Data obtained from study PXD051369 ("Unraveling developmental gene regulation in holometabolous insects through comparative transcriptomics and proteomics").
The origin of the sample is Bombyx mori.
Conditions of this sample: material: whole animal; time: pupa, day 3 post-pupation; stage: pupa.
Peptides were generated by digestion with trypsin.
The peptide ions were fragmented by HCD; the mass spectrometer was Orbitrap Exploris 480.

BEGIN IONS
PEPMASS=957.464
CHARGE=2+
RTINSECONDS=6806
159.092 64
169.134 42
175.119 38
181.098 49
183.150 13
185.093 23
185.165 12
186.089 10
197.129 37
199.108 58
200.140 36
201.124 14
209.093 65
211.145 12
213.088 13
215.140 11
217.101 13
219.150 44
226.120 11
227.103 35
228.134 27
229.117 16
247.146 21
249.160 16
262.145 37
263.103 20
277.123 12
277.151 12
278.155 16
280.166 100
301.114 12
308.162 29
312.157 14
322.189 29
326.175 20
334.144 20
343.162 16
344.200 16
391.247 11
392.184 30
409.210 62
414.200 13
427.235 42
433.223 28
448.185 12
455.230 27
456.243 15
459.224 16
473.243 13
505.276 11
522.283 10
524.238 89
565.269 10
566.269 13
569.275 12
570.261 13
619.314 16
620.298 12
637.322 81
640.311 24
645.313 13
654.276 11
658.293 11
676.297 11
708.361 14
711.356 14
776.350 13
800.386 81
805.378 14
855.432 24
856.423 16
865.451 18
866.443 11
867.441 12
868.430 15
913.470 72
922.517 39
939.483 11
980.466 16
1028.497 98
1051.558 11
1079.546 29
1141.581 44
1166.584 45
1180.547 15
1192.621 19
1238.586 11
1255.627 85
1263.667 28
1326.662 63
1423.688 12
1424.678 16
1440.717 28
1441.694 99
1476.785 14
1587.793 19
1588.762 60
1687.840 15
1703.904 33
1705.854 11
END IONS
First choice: EPVFN[Deamidated]ANIDLYLDFDK
Reliability: moderate
Could also be: EPVFNANIDLYLDFDK at M+1, very weak
Observed mass: 1912.913 Da
Assignments for the leading candidate:
* 409.210 = y3 +FDK
* 524.238 = y4 +D
* 637.322 = y5 +L
* 800.386 = y6 +Y
* 913.470 = y7 +L
* 1028.497 = y8 +D
* 1141.581 = y9 +I
* 1255.627 = y10 +N
* 1326.662 = y11 +A
* 1441.694 = y12 +N[Deamidated]
* 1588.762 = y13 +F
* 1687.840 = y14 +V
* 227.103 = b2 +EP
* 326.175 = b3 +V
* 473.243 = b4 +F
* 392.184 = y3-NH3
* 619.314 = y5-H2O
* 620.298 = y5-NH3
* 1423.688 = y12-H2O
* 1424.678 = y12-NH3
* 209.093 = b2-H2O
* 308.162 = b3-H2O
* 455.230 = b4-H2O
* 570.261 = b5-H2O
* 868.430 = b8-H2O
* 199.108 = a2
* 169.134 = int. PV-CO
* 186.089 = int. AN
* 197.129 = int. PV
* 200.140 = int. NI-CO
* 219.150 = int. VF-CO
* 228.134 = int. NI
* 247.146 = int. VF
* 263.103 = int. FN[Deamidated]
* 301.114 = int. N[Deamidated]AN
* 334.144 = int. FN[Deamidated]A
* 343.162 = int. NID
* 344.200 = int. PVF
* 414.200 = int. N[Deamidated]ANI
* 448.185 = int. FN[Deamidated]AN
* 459.224 = int. PVFN[Deamidated]